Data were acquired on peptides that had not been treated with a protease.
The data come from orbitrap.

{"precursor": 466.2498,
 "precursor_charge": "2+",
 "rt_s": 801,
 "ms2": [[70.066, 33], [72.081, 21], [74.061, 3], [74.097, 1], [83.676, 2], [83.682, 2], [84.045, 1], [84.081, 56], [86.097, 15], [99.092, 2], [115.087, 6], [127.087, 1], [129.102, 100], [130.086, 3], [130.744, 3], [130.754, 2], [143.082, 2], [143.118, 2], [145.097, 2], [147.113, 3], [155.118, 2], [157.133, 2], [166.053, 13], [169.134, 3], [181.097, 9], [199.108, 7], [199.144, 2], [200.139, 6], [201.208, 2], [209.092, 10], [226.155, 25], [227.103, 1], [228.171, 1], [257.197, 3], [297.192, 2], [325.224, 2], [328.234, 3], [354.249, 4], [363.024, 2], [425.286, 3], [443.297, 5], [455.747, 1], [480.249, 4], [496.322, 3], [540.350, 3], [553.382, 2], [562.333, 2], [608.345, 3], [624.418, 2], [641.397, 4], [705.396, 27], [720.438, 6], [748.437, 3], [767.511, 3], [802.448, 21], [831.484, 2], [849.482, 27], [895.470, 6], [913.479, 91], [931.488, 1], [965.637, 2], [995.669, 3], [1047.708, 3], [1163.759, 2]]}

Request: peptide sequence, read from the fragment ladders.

The precursor sits at m/z 466.2498 with charge 2+, so the neutral mass is 930.485 Da.

y series, read from the C-terminus, beginning at water plus a proton (19.018):
y1 166.053: +147.035 = M(+15.99)
y 480.249: +314.196 = a gap that this step does not resolve
y 608.345: +128.096 = K
y 705.396: +97.051 = P
y 802.448: +97.052 = P
From the last y ion up to MH+: 129.04 = E

What the steps support is EPPK<314.196>M[Oxidation]; they leave the rest open.

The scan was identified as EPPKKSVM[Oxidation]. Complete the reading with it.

KSV accounts for the 314.196 gap (calc. 314.195).
Peptide mass: 930.484 Da (calculated).

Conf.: almost certain
Annotated peaks: 166.05 -> y1 +M[Oxidation], 480.25 -> y4 +KSV, 608.35 -> y5 +K, 705.40 -> y6 +P, 802.45 -> y7 +P, 227.10 -> b2 +EP, 641.40 -> y6-CH4SO, 209.09 -> b2-H2O, 562.33 -> b5-H2O, 748.44 -> b7-H2O, 199.11 -> a2, 931.49 -> parent, 354.25 -> internal PKK, 443.30 -> internal KKSV, 540.35 -> internal PKKSV, 70.07 -> P immonium, 72.08 -> V immonium, 84.05 -> E-H2O immonium, 84.08 -> K-NH3 immonium